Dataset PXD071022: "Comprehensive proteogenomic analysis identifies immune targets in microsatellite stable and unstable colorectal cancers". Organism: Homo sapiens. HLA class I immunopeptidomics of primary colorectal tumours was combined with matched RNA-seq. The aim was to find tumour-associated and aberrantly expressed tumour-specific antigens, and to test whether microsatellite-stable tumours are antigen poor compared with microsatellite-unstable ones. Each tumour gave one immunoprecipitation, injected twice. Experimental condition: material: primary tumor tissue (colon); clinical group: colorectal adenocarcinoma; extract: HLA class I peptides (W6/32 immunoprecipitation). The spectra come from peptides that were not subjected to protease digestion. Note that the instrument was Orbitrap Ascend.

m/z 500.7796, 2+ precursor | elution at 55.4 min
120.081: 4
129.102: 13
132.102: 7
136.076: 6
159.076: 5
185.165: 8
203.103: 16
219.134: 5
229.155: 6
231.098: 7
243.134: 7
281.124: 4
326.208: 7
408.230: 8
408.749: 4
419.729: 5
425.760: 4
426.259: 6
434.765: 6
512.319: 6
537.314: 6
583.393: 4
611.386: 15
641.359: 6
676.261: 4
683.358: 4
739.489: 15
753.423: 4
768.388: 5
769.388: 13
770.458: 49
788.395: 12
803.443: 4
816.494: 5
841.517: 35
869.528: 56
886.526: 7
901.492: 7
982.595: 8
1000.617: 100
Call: VLM(ox)AVTHTL [90%]
PTMs: oxidation on M3
Molecular formula: C44H77N11O13S
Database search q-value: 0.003
Order not fixed by the main ion series: A4-T8
Marked peaks: 132.102 = y(1), 641.359 = y(6), 788.395 = y(7), 901.492 = y(8), 185.165 = a(2)